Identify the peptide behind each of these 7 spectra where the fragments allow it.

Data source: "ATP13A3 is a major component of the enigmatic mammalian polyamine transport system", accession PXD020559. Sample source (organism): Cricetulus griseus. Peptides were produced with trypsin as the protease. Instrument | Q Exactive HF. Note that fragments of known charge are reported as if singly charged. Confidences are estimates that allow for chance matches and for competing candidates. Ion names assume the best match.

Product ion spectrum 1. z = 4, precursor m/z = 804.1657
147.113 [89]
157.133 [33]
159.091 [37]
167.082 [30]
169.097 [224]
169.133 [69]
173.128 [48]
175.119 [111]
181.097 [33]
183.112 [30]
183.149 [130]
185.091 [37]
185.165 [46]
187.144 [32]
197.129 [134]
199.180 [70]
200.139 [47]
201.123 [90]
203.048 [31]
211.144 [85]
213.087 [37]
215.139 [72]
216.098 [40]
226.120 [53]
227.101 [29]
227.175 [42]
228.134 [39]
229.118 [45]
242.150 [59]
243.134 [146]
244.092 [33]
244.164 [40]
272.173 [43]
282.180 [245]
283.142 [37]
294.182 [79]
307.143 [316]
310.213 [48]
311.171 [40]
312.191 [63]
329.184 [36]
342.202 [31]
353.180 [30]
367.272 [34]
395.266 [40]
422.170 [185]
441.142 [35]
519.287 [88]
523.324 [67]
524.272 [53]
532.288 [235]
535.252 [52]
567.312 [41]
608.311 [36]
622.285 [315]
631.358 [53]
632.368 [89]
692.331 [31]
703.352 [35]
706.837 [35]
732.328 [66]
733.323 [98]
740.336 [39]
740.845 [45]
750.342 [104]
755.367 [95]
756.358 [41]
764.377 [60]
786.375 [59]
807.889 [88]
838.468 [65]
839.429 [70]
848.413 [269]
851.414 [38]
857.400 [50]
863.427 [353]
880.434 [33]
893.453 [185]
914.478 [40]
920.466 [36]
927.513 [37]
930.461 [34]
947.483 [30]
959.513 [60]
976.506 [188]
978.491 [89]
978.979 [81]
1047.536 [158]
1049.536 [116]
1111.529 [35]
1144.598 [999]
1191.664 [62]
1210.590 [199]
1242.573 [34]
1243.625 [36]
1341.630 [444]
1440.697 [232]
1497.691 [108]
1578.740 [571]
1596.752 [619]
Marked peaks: 147.113 is y1 +K, 307.143 is y2 +C[Carbamidomethyl], 422.170 is y3 +D, 535.252 is y4 +I, 622.285 is y5 +S, 750.342 is y6 +Q, 863.427 is y7 +L, 976.506 is y8 +L, 1144.598 is y10 +PA, 197.129 is b2 +VP, 310.213 is b3 +L, 1047.536 is b10, 524.272 is b10²⁺, 1210.590 is b11 +Y, 1341.630 is b12 +M, 1440.697 is b13 +V, 764.377 is b14²⁺ +S, 807.889 is b15²⁺ +S, 978.491 is b18²⁺ +VLE, 732.328 is y6-H2O, 733.323 is y6-NH3, 927.513 is y17-H2O²⁺, 567.312 is b6-H2O, 755.367 is b14-H2O²⁺, 1596.752 is b15-H2O, 848.413 is b16-H2O²⁺, 169.133 is a2, 167.082 is SP-H2O internal, 169.097 is PA internal, 173.128 is SI-CO internal, 183.112 is SI-H2O internal, 183.149 is PL-CO internal, 185.091 is SP internal, 187.144 is LT-CO internal, 199.180 is LL-CO internal, 201.123 is SI internal, 211.144 is PL internal, 215.139 is LT internal, 216.098 is QS internal, 227.175 is LL internal, 229.118 is ID internal, 242.150 is LQ internal, 243.134 is LE internal, 282.180 is LPA internal, 294.182 is PLT-H2O internal, 311.171 is LQS-H2O internal, 312.191 is PLT internal, 329.184 is LQS internal, 342.202 is VLE internal, 395.266 is LPAL internal, 523.324 is PALLQ internal
Leading candidate: VPLTSSPMPHYMVSSVLELPALLQSIDC[Carbamidomethyl]K at M+1 0.99
Cleavages seen: 18 of 28
Order taken from the database: V1-P2, T4-H10, V16-E18, P20-A21

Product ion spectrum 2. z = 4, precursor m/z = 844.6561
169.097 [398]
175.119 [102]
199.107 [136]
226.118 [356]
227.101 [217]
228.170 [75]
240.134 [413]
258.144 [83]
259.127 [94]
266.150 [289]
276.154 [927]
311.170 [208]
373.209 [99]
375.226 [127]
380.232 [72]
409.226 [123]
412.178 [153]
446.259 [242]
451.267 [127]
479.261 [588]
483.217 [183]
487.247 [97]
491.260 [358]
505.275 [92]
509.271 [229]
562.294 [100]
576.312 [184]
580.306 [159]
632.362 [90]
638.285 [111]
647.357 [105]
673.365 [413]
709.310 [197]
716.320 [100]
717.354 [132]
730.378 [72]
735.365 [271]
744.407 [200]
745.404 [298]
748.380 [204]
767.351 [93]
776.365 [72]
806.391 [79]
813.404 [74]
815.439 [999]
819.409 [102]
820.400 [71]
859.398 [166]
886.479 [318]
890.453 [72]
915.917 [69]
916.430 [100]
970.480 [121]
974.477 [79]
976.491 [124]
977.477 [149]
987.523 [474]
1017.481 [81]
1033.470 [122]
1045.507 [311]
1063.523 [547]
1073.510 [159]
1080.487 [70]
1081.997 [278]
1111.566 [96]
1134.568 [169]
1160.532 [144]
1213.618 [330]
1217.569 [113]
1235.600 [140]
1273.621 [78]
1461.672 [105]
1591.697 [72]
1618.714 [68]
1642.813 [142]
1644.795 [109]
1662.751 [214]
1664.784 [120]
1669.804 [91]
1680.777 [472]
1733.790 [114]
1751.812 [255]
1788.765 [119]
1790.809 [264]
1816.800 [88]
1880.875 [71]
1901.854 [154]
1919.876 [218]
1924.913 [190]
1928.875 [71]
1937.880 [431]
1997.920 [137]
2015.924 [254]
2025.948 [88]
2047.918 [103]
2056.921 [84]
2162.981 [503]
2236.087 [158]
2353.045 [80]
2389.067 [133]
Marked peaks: 276.154 is y2 +KE, 375.226 is y3 +V, 446.259 is y4 +A, 632.362 is y6 +SV, 976.491 is y9 +SEQ, 1063.523 is y10 +S, 1134.568 is y11 +A, 1235.600 is y12 +T, 1642.813 is y17, 1937.880 is y20 +GE[Cation:Ca]A, 1033.470 is y21²⁺ +Q, 2162.981 is y22 +P, 1081.997 is y22²⁺, 2389.067 is y24 +PE, 169.097 is b2 +AP, 240.134 is b3 +A, 479.261 is b6 +PAA, 576.312 is b7 +P, 673.365 is b8 +P, 744.407 is b9 +A, 815.439 is b10 +A, 886.479 is b11 +A, 987.523 is b12 +T, 1213.618 is b14 +PE, 1662.751 is b18, 1733.790 is b19 +A, 258.144 is y2-H2O, 259.127 is y2-NH3, 1045.507 is y10-H2O, 813.404 is y17-NH3²⁺, 1919.876 is y20-H2O, 2047.918 is y21-H2O, 451.267 is a6, 199.107 is TP internal, 226.118 is PQ internal, 227.101 is PE internal, 228.170 is VK internal, 266.150 is PAP internal, 311.170 is APAA internal, 412.178 is EPQG internal, 505.275 is PAPAAP internal, 509.271 is PPAAAT internal
Leading candidate: APAPAAPPAAATPEPQGEAPPAAATASSEQSVAVKE with a calcium ion in place of two protons (+37.947 Da); the site is not settled 0.85 / something unlisted 0.15

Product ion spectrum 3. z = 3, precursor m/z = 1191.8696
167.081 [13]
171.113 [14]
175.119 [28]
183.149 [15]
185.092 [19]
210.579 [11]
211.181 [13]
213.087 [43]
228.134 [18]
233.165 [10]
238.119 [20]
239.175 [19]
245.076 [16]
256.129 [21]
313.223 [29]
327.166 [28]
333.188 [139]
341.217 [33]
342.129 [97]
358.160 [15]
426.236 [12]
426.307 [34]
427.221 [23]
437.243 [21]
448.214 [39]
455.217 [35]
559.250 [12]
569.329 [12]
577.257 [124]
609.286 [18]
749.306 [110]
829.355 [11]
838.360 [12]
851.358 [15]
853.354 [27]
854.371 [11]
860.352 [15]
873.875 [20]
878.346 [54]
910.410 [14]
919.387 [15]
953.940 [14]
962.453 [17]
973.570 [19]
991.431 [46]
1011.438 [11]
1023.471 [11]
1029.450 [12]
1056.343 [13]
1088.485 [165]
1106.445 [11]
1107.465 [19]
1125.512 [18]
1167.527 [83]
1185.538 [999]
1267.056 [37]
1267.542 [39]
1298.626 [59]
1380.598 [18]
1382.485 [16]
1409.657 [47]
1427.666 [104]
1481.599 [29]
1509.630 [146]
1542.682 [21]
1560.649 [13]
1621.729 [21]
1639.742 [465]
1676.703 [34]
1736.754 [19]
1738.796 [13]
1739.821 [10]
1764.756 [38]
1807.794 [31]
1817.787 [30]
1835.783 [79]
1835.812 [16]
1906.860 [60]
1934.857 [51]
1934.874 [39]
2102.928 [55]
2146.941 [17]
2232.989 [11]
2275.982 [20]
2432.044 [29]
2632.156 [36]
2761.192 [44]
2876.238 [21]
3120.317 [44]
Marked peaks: 175.119 is y1 +R, 333.188 is y3 +AS, 448.214 is y4 +D, 577.257 is y5 +E, 749.306 is y7 +GD, 878.346 is y8 +E, 991.431 is y9 +L, 1088.485 is y10 +P, 1185.538 is y11 +P, 1298.626 is y12 +I, 1427.666 is y13 +E, 1542.682 is y14 +D, 1639.742 is y15 +P, 1738.796 is y16 +V, 2432.044 is y23, 1267.056 is y24²⁺ +T, 2632.156 is y25 +V, 2761.192 is y26 +E, 2876.238 is y27 +D, 3120.317 is y29 +DE, 1560.649 is y29²⁺, 171.113 is b2 +LG, 341.217 is b4 +LG, 569.329 is b6 +ID, 1509.630 is b14, 1764.756 is b17 +PSA, 1835.783 is b18 +A, 1934.857 is b19 +V, 2146.941 is b21 +PD, 2275.982 is b22 +E, 559.250 is y5-H2O, 1167.527 is y11-H2O, 1409.657 is y13-H2O, 1621.729 is y15-H2O, 1817.787 is b18-H2O, 313.223 is a4, 1736.754 is a17, 1807.794 is a18, 1906.860 is a19, 167.081 is PS-H2O internal, 185.092 is PS internal, 213.087 is PD internal, 228.134 is GLG internal, 238.119 is PSA-H2O internal, 245.076 is DE internal, 256.129 is PSA internal, 327.166 is PSAA internal, 342.129 is PDE internal, 358.160 is IDE internal, 426.236 is PSAAV internal, 455.217 is PDEI internal, 609.286 is PPLEGD internal
Leading candidate: LGLGIDEDEVTAEEPSAAVPDEIPPLEGDEDASR with a calcium ion in place of two protons (+37.947 Da); the site is not settled 0.90

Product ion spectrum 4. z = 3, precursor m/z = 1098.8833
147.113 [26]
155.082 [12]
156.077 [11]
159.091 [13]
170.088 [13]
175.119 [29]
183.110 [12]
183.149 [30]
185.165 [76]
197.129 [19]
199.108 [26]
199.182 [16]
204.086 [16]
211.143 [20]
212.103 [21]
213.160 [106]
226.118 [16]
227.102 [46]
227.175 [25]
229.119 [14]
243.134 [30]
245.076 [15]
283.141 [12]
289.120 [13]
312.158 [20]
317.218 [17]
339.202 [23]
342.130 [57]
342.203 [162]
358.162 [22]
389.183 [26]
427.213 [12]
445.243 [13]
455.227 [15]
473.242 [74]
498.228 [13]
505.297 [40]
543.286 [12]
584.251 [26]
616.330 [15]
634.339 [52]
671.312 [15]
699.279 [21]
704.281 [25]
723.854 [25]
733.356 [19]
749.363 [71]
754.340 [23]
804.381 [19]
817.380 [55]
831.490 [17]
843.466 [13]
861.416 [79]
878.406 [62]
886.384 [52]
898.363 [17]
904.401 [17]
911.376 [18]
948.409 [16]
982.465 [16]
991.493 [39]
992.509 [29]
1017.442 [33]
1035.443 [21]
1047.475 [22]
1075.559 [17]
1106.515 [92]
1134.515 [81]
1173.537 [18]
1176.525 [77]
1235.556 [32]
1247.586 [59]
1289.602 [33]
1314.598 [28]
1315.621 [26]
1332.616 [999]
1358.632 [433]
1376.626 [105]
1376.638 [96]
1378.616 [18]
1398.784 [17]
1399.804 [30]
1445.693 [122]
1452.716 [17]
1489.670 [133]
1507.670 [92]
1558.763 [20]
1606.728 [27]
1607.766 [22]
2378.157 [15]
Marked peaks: 147.113 is y1 +K, 317.218 is y3 +GL, 505.297 is y5 +ST, 634.339 is y6 +E, 749.363 is y7 +D, 878.406 is y8 +E, 991.493 is y9 +I, 1106.515 is y10 +D, 1235.556 is y11 +E, 1332.616 is y12 +P, 1445.693 is y13 +L, 1558.763 is y14 +L, 213.160 is b2 +VL, 342.203 is b3 +E, 473.242 is b4 +M, 733.356 is b6 +PY, 861.416 is b7 +Q, 1047.475 is b9 +GE, 1176.525 is b10 +E, 1289.602 is b11 +L, 1376.638 is b12 +S, 616.330 is y6-H2O, 1314.598 is y12-H2O, 455.227 is b4-H2O, 1358.632 is b12-H2O, 185.165 is a2, 183.149 is LP-CO internal, 199.108 is PE-CO internal, 199.182 is IL-CO internal, 211.143 is LP internal, 227.102 is PE internal, 227.175 is IL internal, 229.119 is DI internal, 243.134 is LE internal, 245.076 is ED internal, 342.130 is PED internal, 358.162 is EDI internal, 389.183 is PYQ internal, 584.251 is PEDIE internal, 699.279 is PEDIED internal
Leading candidate: VLEMPYQGEELSM[Oxidation]VILLPEDIEDESTGLK at M+1 0.90
Cleavages seen: 21 of 28
Order taken from the database: V1-L2, P5-Y6, G8-E9, M13-I15, S25-T26, G27-L28

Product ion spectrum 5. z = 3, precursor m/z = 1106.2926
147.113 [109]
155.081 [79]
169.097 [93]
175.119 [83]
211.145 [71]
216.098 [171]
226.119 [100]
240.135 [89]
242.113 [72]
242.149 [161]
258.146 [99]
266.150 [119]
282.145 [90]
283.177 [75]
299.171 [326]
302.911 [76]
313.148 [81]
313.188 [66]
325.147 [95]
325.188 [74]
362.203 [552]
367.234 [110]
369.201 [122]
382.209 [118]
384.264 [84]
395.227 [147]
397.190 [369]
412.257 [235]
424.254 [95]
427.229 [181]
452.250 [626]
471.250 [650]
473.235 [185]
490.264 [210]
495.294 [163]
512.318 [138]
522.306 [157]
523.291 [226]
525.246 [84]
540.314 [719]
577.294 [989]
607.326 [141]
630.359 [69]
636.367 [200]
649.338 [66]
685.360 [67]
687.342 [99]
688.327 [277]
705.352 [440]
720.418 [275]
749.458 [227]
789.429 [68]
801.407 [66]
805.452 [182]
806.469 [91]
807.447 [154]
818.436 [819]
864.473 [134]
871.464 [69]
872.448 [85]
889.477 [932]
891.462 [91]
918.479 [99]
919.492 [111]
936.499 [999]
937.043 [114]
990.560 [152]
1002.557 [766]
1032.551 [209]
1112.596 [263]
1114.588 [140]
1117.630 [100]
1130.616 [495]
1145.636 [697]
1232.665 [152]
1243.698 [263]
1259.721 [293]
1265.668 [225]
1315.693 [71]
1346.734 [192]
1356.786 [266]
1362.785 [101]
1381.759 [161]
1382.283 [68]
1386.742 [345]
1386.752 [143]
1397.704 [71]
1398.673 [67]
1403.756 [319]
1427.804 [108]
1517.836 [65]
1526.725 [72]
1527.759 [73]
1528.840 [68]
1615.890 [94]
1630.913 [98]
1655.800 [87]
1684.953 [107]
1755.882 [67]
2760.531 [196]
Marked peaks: 147.113 is y1 +K, 362.203 is y3 +SQ, 490.264 is y4 +Q, 577.294 is y5 +S, 705.352 is y6 +Q, 818.436 is y7 +L, 889.477 is y8 +A, 1002.557 is y9 +L, 1130.616 is y10 +Q, 1243.698 is y11 +L, 1356.786 is y12 +L, 1427.804 is y13 +A, 1615.890 is y15 +ST, 299.171 is b3 +QGL, 412.257 is b4 +L, 540.314 is b6 +GA, 805.452 is b9 +PPA, 936.499 is b10 +M, 1259.721 is b13 +PLL, 1346.734 is b14 +S, 1403.756 is b15 +G, 258.146 is y2-NH3, 473.235 is y4-NH3, 687.342 is y6-H2O, 688.327 is y6-NH3, 801.407 is y7-NH3, 871.464 is y8-H2O, 872.448 is y8-NH3, 1112.596 is y10-H2O, 282.145 is b3-NH3, 395.227 is b4-NH3, 452.250 is b5-NH3, 522.306 is b6-H2O, 523.291 is b6-NH3, 918.479 is b10-H2O, 1386.742 is b15-NH3, 512.318 is a6, 169.097 is AP internal, 211.145 is PL internal, 216.098 is QS internal, 226.119 is GAP internal, 242.113 is GP[Oxidation]A internal, 242.149 is LQ internal, 266.150 is APP internal, 313.188 is QLA internal, 397.190 is PPAM internal, 607.326 is PPAMPL internal
Leading candidate: QGLLGAPPAMPLLSGP[Oxidation]ALSTALLQLALQSQSQK at M+1 0.90
Cleavages seen: 21 of 32
Order taken from the database: Q1-L3, G5-A6, P7-A9, P11-L13, P16-L18, S19-T20, S31-Q32

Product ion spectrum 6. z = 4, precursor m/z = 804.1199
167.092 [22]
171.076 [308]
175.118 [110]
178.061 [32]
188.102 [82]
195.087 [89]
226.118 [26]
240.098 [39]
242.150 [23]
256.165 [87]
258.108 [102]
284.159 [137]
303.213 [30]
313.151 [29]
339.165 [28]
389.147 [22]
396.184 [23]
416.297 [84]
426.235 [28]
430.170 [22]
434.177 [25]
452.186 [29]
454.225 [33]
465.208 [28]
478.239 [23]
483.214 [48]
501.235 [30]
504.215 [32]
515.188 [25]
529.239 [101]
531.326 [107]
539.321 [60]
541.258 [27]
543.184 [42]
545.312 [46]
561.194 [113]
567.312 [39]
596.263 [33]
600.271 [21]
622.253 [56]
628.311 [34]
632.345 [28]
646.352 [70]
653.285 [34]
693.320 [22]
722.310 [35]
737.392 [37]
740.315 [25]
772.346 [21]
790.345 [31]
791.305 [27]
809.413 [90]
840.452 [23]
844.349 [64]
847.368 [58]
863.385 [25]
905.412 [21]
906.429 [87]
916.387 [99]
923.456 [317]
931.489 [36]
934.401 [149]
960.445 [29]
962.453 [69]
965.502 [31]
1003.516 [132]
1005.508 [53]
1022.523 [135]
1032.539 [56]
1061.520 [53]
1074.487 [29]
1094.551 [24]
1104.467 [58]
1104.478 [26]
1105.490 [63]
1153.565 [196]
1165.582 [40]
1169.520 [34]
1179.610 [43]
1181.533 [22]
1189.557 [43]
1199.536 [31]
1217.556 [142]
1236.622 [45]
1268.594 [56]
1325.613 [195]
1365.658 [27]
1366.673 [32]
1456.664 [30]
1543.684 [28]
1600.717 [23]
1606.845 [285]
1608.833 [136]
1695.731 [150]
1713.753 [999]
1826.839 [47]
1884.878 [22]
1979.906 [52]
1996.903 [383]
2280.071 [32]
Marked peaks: 175.118 is y1 +R, 303.213 is y2 +K, 416.297 is y3 +I, 531.326 is y4 +D, 646.352 is y5 +D, 809.413 is y6 +Y, 923.456 is y7 +N, 1022.523 is y8 +V, 1153.565 is y9 +M, 1268.594 is y10 +D, 1325.613 is y11 +G, 1456.664 is y12 +M, 1543.684 is y13 +S, 772.346 is y13²⁺, 1600.717 is y14 +G, 1713.753 is y15 +P[Oxidation], 1826.839 is y16 +L, 1996.903 is y18 +P[Oxidation]G, 2280.071 is y21 +P[Oxidation]GL, 195.087 is b2 +GH, 452.186 is b5 +P[Oxidation]GS, 622.253 is b7 +P[Oxidation]G, 790.345 is b9 +PA, 847.368 is b10 +G, 934.401 is b11 +S, 1104.467 is b13 +P[Oxidation]G, 1217.556 is b14 +L, 906.429 is y7-NH3, 1005.508 is y8-NH3, 1695.731 is y15-H2O, 905.412 is y16-NH3²⁺, 434.177 is b5-H2O, 916.387 is b11-H2O, 1199.536 is b14-H2O, 600.271 is b14-H2O²⁺, 167.092 is a2, 1189.557 is a14, 171.076 is P[Oxidation]G internal, 226.118 is GPA internal, 240.098 is P[Oxidation]GS-H2O internal, 258.108 is P[Oxidation]GS internal, 284.159 is P[Oxidation]GL internal, 313.151 is PAGS internal, 339.165 is P[Oxidation]GPA internal, 389.147 is P[Oxidation]GSM internal, 454.225 is P[Oxidation]GLP[Oxidation]G internal, 541.258 is P[Oxidation]GLP[Oxidation]GS internal, 561.194 is P[Oxidation]GSMGD internal, 567.312 is P[Oxidation]GLP[Oxidation]GL internal
Leading candidate: GHP[Oxidation]GSP[Oxidation]GPAGSP[Oxidation]GLP[Oxidation]GLP[Oxidation]GSMGDMVNYDDIKR 0.70 / something unlisted 0.30

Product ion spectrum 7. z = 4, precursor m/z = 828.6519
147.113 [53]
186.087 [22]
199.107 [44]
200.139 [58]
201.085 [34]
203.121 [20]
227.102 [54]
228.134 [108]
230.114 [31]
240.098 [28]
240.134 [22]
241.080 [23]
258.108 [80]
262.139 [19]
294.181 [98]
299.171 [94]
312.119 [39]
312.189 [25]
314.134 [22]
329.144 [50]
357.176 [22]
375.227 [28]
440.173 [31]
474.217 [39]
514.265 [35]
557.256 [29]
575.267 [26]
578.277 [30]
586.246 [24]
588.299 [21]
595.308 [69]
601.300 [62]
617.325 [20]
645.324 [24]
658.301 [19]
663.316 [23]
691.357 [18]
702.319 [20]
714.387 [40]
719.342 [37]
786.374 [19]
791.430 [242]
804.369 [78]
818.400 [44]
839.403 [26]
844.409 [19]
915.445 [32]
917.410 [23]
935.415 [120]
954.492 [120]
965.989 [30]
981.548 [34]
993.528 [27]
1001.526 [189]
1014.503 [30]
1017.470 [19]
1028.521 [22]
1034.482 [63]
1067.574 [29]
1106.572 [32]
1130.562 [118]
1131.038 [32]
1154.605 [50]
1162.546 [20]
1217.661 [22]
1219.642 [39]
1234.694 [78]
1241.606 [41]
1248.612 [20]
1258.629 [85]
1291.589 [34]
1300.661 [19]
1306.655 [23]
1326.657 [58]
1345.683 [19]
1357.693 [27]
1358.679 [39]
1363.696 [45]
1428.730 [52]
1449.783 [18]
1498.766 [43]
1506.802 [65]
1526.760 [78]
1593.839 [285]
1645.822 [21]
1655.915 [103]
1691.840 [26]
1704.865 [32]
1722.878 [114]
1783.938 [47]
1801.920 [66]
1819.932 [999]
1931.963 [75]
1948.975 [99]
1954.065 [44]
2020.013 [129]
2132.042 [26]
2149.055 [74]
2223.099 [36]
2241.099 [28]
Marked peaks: 147.113 is y1 +K, 294.181 is y2 +F, 514.265 is y4 +GY, 601.300 is y5 +S, 714.387 is y6 +L, 981.548 is y9 +PAV, 1234.694 is y11 +PR, 1449.783 is y13 +SQ, 1506.802 is y14 +G, 1593.839 is y15 +S, 1722.878 is y16 +E, 1819.932 is y17 +P, 1948.975 is y18 +E, 2020.013 is y19 +A, 2149.055 is y20 +E, 474.217 is b4, 575.267 is b5 +T, 804.369 is b7 +TQ, 935.415 is b8 +M, 1034.482 is b9 +V, 1162.546 is b10 +Q, 1291.589 is b11 +E, 1217.661 is y11-NH3, 1704.865 is y16-H2O, 1801.920 is y17-H2O, 1931.963 is y18-NH3, 965.989 is y18-H2O²⁺, 2132.042 is y20-NH3, 557.256 is b5-H2O, 658.301 is b6-H2O, 917.410 is b8-H2O, 199.107 is EP-CO internal, 200.139 is VQ-CO internal, 201.085 is EA internal, 227.102 is EP internal, 228.134 is VQ internal, 230.114 is TQ internal, 240.098 is QE-H2O internal, 258.108 is QE internal, 314.134 is PES internal, 329.144 is QEA internal, 357.176 is VQE internal, 586.246 is PESGSQ internal
Leading candidate: SEKETTQMVQEAEPESGSQPRPAVLSGYFK at M+1 0.99
Cleavages seen: 20 of 29
Order taken from the database: S1-E4, T6-Q7, S18-Q19, P20-R21, P22-V24, G27-Y28